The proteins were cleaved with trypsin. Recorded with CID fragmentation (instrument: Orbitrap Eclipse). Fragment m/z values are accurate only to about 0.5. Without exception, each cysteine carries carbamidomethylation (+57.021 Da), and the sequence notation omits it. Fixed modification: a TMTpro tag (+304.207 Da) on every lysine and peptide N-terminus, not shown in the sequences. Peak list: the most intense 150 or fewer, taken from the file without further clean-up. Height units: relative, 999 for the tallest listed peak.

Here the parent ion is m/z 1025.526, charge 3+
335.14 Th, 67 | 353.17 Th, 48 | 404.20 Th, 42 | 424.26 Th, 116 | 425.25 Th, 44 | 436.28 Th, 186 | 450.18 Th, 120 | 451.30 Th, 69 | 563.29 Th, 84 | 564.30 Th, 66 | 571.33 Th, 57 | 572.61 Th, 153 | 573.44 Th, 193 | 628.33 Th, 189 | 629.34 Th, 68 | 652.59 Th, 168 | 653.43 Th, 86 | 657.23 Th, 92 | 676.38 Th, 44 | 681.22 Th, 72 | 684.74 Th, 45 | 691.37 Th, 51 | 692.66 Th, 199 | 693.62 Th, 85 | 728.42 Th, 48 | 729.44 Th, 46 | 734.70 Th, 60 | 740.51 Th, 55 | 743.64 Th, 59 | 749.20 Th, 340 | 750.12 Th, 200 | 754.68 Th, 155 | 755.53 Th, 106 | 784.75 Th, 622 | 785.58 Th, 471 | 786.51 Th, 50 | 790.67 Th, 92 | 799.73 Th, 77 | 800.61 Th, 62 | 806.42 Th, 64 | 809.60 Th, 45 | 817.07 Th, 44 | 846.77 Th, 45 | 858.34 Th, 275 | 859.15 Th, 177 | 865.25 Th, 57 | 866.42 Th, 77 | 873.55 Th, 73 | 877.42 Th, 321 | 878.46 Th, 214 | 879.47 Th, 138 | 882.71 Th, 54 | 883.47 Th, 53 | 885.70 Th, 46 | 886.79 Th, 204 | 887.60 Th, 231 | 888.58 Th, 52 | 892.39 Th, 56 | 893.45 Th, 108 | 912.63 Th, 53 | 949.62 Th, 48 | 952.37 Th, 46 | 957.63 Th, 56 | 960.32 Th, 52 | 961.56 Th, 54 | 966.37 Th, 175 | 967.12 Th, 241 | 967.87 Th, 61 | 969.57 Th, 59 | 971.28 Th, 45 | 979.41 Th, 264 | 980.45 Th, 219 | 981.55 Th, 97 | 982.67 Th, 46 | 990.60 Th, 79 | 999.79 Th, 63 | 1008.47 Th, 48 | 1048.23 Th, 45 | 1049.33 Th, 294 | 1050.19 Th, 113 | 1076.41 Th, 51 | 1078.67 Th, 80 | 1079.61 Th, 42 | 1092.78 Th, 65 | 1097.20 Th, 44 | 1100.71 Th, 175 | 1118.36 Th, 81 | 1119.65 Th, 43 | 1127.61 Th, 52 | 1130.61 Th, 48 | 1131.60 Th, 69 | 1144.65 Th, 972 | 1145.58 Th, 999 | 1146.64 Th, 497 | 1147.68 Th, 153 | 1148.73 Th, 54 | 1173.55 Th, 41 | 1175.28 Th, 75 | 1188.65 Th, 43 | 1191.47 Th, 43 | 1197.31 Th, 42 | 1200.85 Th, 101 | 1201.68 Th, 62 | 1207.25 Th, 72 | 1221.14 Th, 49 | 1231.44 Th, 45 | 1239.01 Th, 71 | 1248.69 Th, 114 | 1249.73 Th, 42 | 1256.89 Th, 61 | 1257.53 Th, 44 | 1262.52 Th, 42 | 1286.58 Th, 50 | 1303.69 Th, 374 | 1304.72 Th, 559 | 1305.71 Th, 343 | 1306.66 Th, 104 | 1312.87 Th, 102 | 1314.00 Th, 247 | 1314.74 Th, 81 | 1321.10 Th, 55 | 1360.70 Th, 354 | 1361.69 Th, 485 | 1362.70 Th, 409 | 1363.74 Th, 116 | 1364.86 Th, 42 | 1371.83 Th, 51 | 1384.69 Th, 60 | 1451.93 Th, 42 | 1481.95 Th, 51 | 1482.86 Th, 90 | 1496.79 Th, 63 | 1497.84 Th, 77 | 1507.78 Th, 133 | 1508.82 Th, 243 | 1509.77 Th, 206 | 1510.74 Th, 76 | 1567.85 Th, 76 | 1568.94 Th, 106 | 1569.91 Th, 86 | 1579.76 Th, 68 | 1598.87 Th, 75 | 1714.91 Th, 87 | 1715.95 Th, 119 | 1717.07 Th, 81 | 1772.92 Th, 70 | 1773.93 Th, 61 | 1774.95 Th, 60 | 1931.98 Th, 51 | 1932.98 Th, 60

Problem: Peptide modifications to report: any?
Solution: No, none to report.

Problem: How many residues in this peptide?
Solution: A total of 27 residues.

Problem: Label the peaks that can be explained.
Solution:
- 335.14: y2 +CR
- 450.18: y3 +D
- 563.29: y4 +L
- 676.38: y5 +L
- 892.39: y7 +DT
- 979.41: y8 +S
- 1078.67: y9 +V
- 1303.69: y11 +PQ
- 652.59: y11++
- 1360.70: y12 +G
- 1507.78: y13 +F
- 754.68: y13++
- 966.37: y18++
- 436.28: b1 +M
- 691.37: b4 +PGT
- 806.42: b5 +D
- 877.42: b6 +A
- 1144.65: b9 +PGI
- 1312.87: b11 +PA
- 1496.79: b13 +AL
- 749.20: b13++
- 1567.85: b14 +A
- 784.75: b14++
- 1714.91: b15 +F
- 858.34: b15++
- 886.79: b16++ +G
- 961.56: y8-H2O
- 1188.65: y10-H2O
- 1361.69: b25-H2O++
- 878.46: b6 13C
- 1079.61: y9 13C

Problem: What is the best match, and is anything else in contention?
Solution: MPGTDAPGIPAALAFGPQVSDTLLDCR (99%)

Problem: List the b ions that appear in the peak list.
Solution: b1, b4, b5, b6, b9, b11, b13, b14, b15 and b16.

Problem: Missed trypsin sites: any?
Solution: No.

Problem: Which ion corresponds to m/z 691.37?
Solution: m/z 691.37: b4, the first 4 residues (MPGT), charge 1+.